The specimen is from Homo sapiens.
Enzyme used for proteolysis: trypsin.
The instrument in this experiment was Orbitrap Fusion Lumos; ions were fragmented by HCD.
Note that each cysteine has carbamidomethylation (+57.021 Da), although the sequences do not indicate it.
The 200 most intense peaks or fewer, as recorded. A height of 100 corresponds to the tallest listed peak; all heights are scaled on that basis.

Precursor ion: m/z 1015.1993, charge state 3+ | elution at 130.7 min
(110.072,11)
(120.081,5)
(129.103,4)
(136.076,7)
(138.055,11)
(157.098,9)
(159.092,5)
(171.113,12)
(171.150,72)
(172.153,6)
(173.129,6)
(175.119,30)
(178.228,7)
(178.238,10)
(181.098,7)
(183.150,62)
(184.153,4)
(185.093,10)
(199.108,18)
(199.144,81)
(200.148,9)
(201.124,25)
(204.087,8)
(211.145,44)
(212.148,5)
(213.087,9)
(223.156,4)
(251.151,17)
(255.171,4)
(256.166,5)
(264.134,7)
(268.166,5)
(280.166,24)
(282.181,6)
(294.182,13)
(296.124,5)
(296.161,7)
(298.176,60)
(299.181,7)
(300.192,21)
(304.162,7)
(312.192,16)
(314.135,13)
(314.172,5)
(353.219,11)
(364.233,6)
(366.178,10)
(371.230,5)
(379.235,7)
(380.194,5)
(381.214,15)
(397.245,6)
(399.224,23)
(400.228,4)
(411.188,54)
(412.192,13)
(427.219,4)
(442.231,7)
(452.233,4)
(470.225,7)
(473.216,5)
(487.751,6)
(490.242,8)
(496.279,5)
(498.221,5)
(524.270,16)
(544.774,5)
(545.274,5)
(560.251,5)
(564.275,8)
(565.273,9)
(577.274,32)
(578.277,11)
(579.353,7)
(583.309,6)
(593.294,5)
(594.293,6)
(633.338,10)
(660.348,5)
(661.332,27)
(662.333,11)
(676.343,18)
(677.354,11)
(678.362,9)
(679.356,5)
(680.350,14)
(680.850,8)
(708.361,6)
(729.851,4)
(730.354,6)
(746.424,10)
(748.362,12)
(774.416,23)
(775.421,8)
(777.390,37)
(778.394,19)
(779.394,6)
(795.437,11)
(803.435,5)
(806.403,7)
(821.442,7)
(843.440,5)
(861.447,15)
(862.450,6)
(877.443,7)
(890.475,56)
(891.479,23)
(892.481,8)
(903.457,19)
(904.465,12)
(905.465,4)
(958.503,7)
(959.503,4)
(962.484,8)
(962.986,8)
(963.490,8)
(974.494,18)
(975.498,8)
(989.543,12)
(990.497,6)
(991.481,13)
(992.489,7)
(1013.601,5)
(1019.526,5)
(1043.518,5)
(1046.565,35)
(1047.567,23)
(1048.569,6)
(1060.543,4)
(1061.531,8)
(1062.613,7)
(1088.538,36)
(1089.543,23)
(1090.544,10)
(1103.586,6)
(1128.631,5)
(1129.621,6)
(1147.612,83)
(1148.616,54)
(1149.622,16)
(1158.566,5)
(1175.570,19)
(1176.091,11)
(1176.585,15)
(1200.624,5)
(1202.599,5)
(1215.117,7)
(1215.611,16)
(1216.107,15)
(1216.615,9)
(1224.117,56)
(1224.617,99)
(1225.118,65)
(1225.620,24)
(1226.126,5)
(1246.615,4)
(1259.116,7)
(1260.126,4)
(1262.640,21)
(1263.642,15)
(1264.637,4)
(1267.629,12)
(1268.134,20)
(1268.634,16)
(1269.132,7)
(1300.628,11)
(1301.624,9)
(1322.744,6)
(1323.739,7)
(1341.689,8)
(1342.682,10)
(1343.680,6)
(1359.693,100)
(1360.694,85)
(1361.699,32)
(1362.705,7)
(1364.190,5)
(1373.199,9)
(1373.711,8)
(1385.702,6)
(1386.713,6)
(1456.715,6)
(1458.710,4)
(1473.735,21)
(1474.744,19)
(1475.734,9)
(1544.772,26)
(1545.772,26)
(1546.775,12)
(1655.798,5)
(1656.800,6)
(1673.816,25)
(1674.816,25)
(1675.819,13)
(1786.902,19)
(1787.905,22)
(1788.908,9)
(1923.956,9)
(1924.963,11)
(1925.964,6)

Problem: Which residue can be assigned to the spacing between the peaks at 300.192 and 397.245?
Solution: The gap amounts to 97.053; the matching residue is proline (P) at residue mass 97.053.

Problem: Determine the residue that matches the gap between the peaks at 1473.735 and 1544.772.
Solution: Measured gap 71.037 versus residue mass 71.037: a match to alanine (A).

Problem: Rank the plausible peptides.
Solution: VVTPLSPPTN(deam)LHLEANPDTGVLTVSWER, highly likely, 90%

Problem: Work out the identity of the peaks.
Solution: 110.072 imm H | 129.103 internal GV-CO | 157.098 internal GV | 159.092 imm W | 171.113 internal TP-CO | 171.150 a2 | 172.153 a2 13C | 173.129 internal VT-CO | 175.119 y1 | 181.098 internal TP-H2O | 183.150 internal PL-CO | 184.153 internal PL-CO 13C | 185.093 internal SP | 199.108 internal TP | 199.144 b2 | 200.148 b2 13C | 201.124 internal VT | 211.145 internal PL | 212.148 internal PL 13C | 213.087 internal PD | 223.156 internal LH-CO | 251.151 internal LH | 280.166 internal VTP-H2O | 282.181 b3-H2O | 294.182 internal TPL-H2O | 296.124 internal PTN(deam)-H2O | 296.161 internal PPT | 298.176 internal VTP | 299.181 internal VTP 13C | 300.192 b3 | 304.162 y2 | 312.192 internal TPL | 314.135 internal PTN(deam) | 314.172 internal LEA | 364.233 internal LHL | 366.178 internal N(deam)LH | 371.230 internal TGVL | 379.235 b4-H2O | 380.194 y6-H2O 2+ | 397.245 b4 | 399.224 internal TPLS | 400.228 internal TPLS 13C | 411.188 internal PPTN(deam) | 412.192 internal PPTN(deam) 13C | 427.219 internal PTN(deam)L | 470.225 internal PDTGV | 473.216 y3-NH3 | 490.242 y3 | 524.270 internal PPTN(deam)L | 560.251 y4-NH3 | 564.275 internal PTN(deam)LH | 577.274 y4 | 578.277 y4 13C | 579.353 b6-H2O | 583.309 internal PDTGVL | 661.332 internal PPTN(deam)LH | 662.333 internal PPTN(deam)LH 13C | 676.343 y5 | 680.350 y12 2+ | 680.850 y12 2+ 13C | 777.390 y6 | 778.394 y6 13C | 779.394 y6 13C2 | 890.475 y7 | 891.479 y7 13C | 892.481 y7 13C2 | 962.484 y17 2+ | 962.986 y17 2+ 13C | 963.490 y17 2+ 13C2 | 989.543 y8 | 1046.565 y9 | 1047.567 y9 13C | 1048.569 y9 13C2 | 1147.612 y10 | 1148.616 y10 13C | 1149.622 y10 13C2 | 1215.117 y22-H2O 2+ | 1215.611 y22-NH3 2+ | 1216.107 y22-NH3 2+ 13C | 1216.615 y22-NH3 2+ 13C2 | 1224.117 y22 2+ | 1224.617 y22 2+ 13C | 1225.118 y22 2+ 13C2 | 1225.620 y22 2+ 13C3 | 1259.116 y23-NH3 2+ | 1262.640 y11 | 1263.642 y11 13C | 1264.637 y11 13C2 | 1267.629 y23 2+ | 1268.134 y23 2+ 13C | 1268.634 y23 2+ 13C2 | 1269.132 y23 2+ 13C3 | 1341.689 y12-H2O | 1342.682 y12-H2O 13C | 1343.680 y12-H2O 13C2 | 1359.693 y12 | 1360.694 y12 13C | 1361.699 y12 13C2 | 1362.705 y12 13C3 | 1364.190 y25-NH3 2+ | 1456.715 y13-NH3 | 1473.735 y13 | 1474.744 y13 13C | 1544.772 y14 | 1545.772 y14 13C | 1546.775 y14 13C2 | 1655.798 y15-H2O | 1656.800 y15-NH3 | 1673.816 y15 | 1674.816 y15 13C | 1675.819 y15 13C2 | 1786.902 y16 | 1787.905 y16 13C | 1788.908 y16 13C2 | 1923.956 y17 | 1924.963 y17 13C | 1925.964 y17 13C2

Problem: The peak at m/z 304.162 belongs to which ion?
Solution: The identity of the m/z 304.162 peak is y2: the last 2 residues (ER), charge 1+.

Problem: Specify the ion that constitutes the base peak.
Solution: For m/z 1359.693, the assignment is y12: the last 12 residues (PDTGVLTVSWER), charge 1+.